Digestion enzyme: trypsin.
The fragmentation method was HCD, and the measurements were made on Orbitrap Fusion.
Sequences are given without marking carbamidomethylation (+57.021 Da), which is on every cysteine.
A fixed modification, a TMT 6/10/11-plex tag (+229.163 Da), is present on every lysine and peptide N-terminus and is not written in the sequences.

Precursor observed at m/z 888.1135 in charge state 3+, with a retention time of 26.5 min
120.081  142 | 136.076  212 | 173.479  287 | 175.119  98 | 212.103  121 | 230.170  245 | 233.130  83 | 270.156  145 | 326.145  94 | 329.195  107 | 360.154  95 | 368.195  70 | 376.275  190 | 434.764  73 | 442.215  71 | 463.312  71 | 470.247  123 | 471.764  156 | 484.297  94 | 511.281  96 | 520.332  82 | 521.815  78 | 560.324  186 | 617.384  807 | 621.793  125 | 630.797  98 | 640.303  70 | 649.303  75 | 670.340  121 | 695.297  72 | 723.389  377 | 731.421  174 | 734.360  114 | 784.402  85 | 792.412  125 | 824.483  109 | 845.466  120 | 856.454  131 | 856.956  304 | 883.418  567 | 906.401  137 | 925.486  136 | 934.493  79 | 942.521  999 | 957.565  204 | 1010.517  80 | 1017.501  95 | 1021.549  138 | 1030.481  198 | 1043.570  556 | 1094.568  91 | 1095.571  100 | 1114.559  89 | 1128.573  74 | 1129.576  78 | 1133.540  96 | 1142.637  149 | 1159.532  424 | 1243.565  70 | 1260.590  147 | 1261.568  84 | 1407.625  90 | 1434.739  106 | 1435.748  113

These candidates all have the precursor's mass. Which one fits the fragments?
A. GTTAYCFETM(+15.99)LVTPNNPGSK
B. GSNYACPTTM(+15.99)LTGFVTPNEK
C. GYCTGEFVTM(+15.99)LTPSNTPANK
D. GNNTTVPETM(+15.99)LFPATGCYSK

GTTAYCFETM(+15.99)LVTPNNPGSK, listed as A. Matched b and y ions by option: 17 for A, 1 for B, 1 for C and 2 for D.

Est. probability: 99%
Ion assignments: 942.521 (y7), 617.384 (y4), 883.418 (b6), 1043.570 (y8), 1159.532 (b8), 723.389 (b5), 230.170 (intact tag), 136.076 (Imm-Y), 1030.481 (b7), 376.275 (y1), 560.324 (b4), 731.421 (y5), 471.764 (y7 2+), 1142.637 (y9), 1260.590 (b9), 120.081 (Imm-F), 925.486 (y7-NH3), 212.103 (PN internal), 845.466 (y6), 326.145 (PNN internal), 1407.625 (b10), 520.332 (y3), 463.312 (y2)